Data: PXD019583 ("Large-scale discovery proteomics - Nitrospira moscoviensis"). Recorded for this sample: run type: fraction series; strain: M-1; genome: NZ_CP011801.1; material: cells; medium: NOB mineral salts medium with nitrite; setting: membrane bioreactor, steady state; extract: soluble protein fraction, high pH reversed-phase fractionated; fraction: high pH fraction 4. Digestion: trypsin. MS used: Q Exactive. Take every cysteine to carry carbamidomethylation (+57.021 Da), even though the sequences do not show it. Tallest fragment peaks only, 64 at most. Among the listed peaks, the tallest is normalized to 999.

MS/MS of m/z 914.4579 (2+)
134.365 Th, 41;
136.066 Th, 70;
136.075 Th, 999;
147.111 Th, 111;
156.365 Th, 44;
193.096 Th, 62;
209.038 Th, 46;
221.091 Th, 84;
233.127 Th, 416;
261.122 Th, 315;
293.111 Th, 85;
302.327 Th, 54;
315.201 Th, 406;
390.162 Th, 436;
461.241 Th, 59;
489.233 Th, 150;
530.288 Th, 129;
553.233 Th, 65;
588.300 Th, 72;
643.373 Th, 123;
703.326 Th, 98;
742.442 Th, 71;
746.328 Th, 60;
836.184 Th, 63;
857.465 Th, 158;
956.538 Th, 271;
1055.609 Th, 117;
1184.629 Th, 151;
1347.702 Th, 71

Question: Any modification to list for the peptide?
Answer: No modifications to list.

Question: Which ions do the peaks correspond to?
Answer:
* 147.111 = y1
* 315.201 = y3
* 530.288 = y5
* 643.373 = y6
* 742.442 = y7
* 857.465 = y8
* 956.538 = y9
* 1055.609 = y10
* 1184.629 = y11
* 1347.702 = y12
* 221.091 = b2
* 193.096 = a2
* 233.127 = int(YP-CO)
* 261.122 = int(YP)
* 293.111 = int(YE)
* 390.162 = int(PYE)
* 489.233 = int(PYEV)
* 588.300 = int(PYEVV)
* 703.326 = int(PYEVVD)
* 136.075 = imm(Y)

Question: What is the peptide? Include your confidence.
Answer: YGYPYEVVDVLSQPAK
How sure: near certain, 99%

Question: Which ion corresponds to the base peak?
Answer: At m/z 136.075 the ion is imm(Y), which denotes the immonium ion of tyrosine.

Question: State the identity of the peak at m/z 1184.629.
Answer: Peak at m/z 1184.629, assigned y11: the last 11 residues (EVVDVLSQPAK), charge 1+.

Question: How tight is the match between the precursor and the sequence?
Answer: Error in ppm: -4.3 (calculated m/z 914.4618).